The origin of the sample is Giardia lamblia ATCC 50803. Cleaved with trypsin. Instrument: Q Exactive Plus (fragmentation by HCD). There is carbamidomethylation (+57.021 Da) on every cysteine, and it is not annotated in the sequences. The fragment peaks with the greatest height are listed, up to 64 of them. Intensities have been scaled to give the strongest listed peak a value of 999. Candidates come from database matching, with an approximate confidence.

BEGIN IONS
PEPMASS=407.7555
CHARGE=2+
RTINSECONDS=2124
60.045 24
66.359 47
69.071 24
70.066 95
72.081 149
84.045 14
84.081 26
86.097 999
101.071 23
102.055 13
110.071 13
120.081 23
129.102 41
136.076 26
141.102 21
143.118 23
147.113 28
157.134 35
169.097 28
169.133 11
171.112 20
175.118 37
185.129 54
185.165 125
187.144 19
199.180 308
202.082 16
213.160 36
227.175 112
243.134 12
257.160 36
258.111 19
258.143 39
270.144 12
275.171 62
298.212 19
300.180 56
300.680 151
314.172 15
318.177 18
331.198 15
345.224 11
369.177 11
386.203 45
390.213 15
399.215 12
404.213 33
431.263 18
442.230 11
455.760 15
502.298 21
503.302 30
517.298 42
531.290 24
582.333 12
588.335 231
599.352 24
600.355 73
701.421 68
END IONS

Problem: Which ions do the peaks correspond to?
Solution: 147.11 (y1), 275.17 (y2), 404.21 (y3), 517.30 (y4), 588.34 (y5), 701.42 (y6), 227.18 (b2), 298.21 (b3), 129.10 (y1-18), 257.16 (y2-18), 258.14 (y2-17), 386.20 (y3-18), 199.18 (a2), 157.13 (internal LA-28), 185.13 (internal LA), 243.13 (internal LE), 258.11 (internal EQ), 314.17 (internal ALE), 442.23 (internal ALEQ), 84.05 (E-18 immonium), 84.08 (K-17 immonium), 86.10 (L/I immonium), 101.07 (Q immonium), 102.06 (E immonium)

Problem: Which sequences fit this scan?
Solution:
- ILALEQK	0.90
- LLAIEQK	0.10
The I/L forms fit the peaks equally well.

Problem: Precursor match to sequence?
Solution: Referenced to the computed m/z of 407.7553, the error is +0.5 ppm.

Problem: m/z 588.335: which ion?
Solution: The identity of the m/z 588.335 peak is y5: the last 5 residues (ALEQK), charge 1+.

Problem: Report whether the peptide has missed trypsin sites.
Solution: No missed cleavages.

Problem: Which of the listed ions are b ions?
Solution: b2 and b3.